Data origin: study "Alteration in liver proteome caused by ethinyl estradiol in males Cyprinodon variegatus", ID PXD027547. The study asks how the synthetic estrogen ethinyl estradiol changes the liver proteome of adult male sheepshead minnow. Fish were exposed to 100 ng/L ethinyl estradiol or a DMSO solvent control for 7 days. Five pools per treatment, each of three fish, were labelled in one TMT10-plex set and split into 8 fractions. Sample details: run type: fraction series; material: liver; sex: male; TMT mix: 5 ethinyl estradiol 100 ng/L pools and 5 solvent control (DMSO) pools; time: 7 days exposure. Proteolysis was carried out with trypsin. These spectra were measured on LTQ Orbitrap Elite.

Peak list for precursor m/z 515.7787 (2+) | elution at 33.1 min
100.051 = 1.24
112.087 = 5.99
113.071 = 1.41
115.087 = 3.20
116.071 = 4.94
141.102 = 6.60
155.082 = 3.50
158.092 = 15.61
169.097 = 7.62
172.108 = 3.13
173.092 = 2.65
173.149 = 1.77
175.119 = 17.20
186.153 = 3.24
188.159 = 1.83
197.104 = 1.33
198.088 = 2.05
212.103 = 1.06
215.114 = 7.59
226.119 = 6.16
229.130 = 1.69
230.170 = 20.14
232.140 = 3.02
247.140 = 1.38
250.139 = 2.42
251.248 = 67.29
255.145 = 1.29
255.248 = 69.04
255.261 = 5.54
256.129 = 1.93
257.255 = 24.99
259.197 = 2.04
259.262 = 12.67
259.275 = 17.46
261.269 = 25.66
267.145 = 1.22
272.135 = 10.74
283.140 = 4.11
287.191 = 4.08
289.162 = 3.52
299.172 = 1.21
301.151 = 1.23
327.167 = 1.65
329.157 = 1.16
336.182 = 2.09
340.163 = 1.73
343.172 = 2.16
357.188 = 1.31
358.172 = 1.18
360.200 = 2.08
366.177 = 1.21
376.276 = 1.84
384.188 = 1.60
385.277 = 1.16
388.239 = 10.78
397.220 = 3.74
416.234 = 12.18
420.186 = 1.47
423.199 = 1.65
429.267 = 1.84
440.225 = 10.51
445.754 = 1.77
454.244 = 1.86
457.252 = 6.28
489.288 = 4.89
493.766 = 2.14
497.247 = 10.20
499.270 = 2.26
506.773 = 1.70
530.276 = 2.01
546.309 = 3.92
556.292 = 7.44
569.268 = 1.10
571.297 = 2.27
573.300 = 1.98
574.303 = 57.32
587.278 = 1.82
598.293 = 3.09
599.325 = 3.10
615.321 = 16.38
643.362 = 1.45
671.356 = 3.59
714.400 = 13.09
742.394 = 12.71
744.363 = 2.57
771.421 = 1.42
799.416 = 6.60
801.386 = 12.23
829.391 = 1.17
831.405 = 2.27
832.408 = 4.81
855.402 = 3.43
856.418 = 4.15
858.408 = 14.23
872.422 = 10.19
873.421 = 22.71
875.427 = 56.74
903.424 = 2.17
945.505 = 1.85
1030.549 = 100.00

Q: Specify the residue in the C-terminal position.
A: That is arginine (R).

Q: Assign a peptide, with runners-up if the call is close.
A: {"[TMT6plex]-GETGPAGGR": "firm"}

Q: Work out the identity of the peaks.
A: 112.087 is imm(R-NH3); 158.092 is y1-NH3; 175.119 is y1; 215.114 is y2-NH3; 226.119 is int. GPA; 229.130 is y5++; 230.170 is whole tag; 232.140 is y2; 256.129 is int. TGP; 259.197 is a1; 272.135 is y3-NH3; 283.140 is int. GPAG; 287.191 is b1; 289.162 is y3; 327.167 is int. TGPA; 343.172 is y4-NH3; 360.200 is y4; 388.239 is a2; 416.234 is b2; 440.225 is y5-NH3; 457.252 is y5; 489.288 is a3; 497.247 is y6-NH3; 499.270 is b3-H2O; 506.773 is precursor-H2O++; 546.309 is a4; 556.292 is b4-H2O; 574.303 is b4; 598.293 is y7-NH3; 615.321 is y7; 643.362 is a5; 671.356 is b5; 714.400 is a6; 742.394 is b6; 744.363 is y8; 771.421 is a7; 799.416 is b7; 1030.549 is precursor

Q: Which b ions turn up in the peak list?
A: b1, b2, b4, b5, b6 and b7.

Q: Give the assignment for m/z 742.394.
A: m/z 742.394 = b6; the first 6 residues (GETGPA), charge 1+.